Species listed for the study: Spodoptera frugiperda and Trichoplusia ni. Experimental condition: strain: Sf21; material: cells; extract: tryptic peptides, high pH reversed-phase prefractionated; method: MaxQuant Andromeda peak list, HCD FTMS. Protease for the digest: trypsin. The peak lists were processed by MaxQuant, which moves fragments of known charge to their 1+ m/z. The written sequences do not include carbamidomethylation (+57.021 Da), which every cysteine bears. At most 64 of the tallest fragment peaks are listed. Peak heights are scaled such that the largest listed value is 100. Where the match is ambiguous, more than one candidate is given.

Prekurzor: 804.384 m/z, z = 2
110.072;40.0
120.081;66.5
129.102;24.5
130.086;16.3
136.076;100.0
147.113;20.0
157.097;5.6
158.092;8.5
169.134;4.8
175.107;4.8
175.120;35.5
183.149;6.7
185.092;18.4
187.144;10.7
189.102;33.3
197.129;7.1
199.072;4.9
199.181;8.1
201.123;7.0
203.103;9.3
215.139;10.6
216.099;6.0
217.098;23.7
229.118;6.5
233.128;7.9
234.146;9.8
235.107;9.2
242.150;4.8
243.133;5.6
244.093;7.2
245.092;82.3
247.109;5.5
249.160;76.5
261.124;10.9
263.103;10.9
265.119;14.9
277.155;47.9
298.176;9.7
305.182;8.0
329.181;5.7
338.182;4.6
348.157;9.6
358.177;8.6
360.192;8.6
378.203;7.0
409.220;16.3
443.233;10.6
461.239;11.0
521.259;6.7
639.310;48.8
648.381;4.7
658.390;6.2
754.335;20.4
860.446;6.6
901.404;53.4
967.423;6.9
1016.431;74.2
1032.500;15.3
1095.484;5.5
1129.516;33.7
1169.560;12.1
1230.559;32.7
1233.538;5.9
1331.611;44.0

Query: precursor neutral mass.
Subtract 1.00728 from the m/z and multiply the result by 2: 1606.753 Da.

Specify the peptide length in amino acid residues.
Residues: 13.

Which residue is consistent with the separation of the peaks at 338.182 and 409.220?
A difference of 71.038 is observed; it matches alanine (A), residue mass 71.037.

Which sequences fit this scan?
LYTTIDFDTEAYR 0.99

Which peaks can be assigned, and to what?
120.081	immonium F
136.076	immonium Y
158.092	y1-17
175.107	internal-TT-28
175.120	y1
185.092	internal-TT-18
187.144	internal-TI-28
197.129	internal-TI-18
201.123	internal-ID-28
203.103	internal-TT
215.139	internal-TI
229.118	internal-ID
235.107	internal-AY
247.109	internal-YT-18
249.160	a2
263.103	internal-DF
265.119	internal-YT
277.155	b2
338.182	y2
360.192	b3-18
378.203	b3
409.220	y3
461.239	b4-18
639.310	y5
754.335	y6
901.404	y7
1016.431	y8
1129.516	y9
1230.559	y10
1331.611	y11

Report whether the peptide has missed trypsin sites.
No missed cleavages.